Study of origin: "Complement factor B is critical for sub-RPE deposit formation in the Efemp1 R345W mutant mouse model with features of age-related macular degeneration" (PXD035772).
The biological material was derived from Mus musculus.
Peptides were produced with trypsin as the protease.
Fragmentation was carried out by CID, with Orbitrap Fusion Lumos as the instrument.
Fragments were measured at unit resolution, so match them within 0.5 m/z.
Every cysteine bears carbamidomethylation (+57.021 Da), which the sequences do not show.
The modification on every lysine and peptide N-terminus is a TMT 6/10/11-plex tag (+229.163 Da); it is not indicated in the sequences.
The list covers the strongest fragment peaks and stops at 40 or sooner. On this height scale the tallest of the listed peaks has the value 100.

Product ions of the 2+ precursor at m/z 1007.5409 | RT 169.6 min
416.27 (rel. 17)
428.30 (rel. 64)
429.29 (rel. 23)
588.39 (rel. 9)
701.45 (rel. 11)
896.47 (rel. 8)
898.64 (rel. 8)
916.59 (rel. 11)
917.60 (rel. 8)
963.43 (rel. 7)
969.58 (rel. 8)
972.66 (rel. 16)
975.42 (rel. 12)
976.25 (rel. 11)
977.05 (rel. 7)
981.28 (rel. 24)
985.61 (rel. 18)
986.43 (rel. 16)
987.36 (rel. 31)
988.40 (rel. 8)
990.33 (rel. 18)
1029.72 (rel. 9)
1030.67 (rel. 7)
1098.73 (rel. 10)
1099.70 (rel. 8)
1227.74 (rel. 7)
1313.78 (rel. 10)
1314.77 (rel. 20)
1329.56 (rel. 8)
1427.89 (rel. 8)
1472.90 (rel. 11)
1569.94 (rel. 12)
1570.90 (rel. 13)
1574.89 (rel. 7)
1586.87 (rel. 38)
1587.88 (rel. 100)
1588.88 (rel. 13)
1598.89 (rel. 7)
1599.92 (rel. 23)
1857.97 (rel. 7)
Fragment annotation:
428.30  y4
985.61  y9
1098.73  y10
1313.78  y12
1598.89  y15
416.27  b2
588.39  b4
701.45  b5
916.59  b7
1029.72  b8
1586.87  b13
898.64  b7-18
1227.74  b10-17
1569.94  b13-17
429.29  y4 13C
917.60  b7 13C
1030.67  b8 13C
1099.70  y10 13C
1570.90  b13-17 13C
ID: ADATLSQITNNIDPVGR
Probability: 90%
PTMs: only the fixed ones; Elemental formula: C82[13C]4H145N24[15N]O30; Calculated monoisotopic mass: 2013.0694 Da; Error: -1.1 ppm; Explained intensity: 44%; Backbone bonds with an ion: 6 of 16; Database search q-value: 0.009; Protein match: Guanine nucleotide-binding protein G(I)/G(S)/G(T) subunit beta-1 (Gnb1, P62874); Taxon: Mus musculus; Termini: one end was not made by the enzyme